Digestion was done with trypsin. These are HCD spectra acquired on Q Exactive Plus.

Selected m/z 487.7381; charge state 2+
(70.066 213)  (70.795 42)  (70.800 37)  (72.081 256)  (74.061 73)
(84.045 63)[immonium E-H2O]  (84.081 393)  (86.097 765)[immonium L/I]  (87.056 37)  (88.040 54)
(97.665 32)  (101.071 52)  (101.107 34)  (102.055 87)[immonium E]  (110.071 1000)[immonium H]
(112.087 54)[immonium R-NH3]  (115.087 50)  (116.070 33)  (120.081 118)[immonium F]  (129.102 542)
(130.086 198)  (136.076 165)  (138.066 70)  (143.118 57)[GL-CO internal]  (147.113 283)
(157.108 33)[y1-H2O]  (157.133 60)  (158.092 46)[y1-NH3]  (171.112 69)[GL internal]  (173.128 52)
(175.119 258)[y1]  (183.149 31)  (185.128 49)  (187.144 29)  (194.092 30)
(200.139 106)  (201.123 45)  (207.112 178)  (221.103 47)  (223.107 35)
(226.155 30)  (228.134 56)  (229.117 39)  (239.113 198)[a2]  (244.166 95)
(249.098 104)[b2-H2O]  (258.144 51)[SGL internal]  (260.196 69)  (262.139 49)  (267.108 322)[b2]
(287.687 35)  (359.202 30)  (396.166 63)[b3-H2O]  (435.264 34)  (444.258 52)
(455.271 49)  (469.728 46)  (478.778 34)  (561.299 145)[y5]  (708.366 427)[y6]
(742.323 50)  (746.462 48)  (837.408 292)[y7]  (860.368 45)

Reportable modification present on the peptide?
Yes, it has deamidation on Q7.

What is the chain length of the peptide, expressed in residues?
Residue count: 8.

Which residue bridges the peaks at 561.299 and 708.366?
Measured gap 147.067 versus residue mass 147.068: a match to phenylalanine (F).

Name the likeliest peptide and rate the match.
HEFSGLQ[Deamidated]R
Conf.: 95%